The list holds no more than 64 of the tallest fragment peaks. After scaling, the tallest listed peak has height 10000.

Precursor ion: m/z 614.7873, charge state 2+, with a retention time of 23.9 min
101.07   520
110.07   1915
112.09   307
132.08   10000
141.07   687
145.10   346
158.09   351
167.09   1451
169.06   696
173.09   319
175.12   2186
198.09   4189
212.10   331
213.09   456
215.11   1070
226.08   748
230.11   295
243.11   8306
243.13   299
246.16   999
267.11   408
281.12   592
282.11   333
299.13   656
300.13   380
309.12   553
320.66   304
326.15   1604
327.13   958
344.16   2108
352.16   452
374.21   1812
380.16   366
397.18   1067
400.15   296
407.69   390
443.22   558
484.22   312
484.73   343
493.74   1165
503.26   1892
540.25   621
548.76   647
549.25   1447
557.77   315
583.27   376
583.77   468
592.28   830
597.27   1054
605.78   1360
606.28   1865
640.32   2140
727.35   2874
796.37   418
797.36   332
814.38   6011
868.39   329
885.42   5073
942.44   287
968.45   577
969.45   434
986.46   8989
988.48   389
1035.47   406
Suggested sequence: (cam)-GQTASSHEQAR
How sure: moderate, 80%
Fragment ions: 101.07 = immonium Q | 110.07 = immonium H | 112.09 = immonium R-NH3 | 145.10 = internal-TA-CO | 158.09 = y1-NH3 | 173.09 = internal-TA | 175.12 = y1 | 212.10 = internal-QT-H2O | 215.11 = a2 | 226.08 = b2-NH3 | 230.11 = internal-QT | 243.11 = b2 | 246.16 = y2 | 267.11 = internal-HE | 320.66 = y5++ | 326.15 = b3-H2O | 327.13 = b3-NH3 | 344.16 = b3 | 374.21 = y3 | 397.18 = b4-H2O | 407.69 = y7++ | 484.73 = y9-H2O++ | 493.74 = y9++ | 503.26 = y4 | 548.76 = y10-H2O++ | 549.25 = y10-NH3++ | 557.77 = y10++ | 605.78 = parent-H2O++ | 606.28 = parent-NH3++ | 640.32 = y5 | 727.35 = y6 | 796.37 = y7-H2O | 797.36 = y7-NH3 | 814.38 = y7 | 868.39 = y8-NH3 | 885.42 = y8 | 968.45 = y9-H2O | 969.45 = y9-NH3 | 986.46 = y9

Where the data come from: The sample was sourced from Homo sapiens. The sample: material: skin stratum corneum (tape strip); clinical group: actinic keratosis lesion. Protease used: trypsin. Which instrument and fragmentation? Q Exactive and HCD.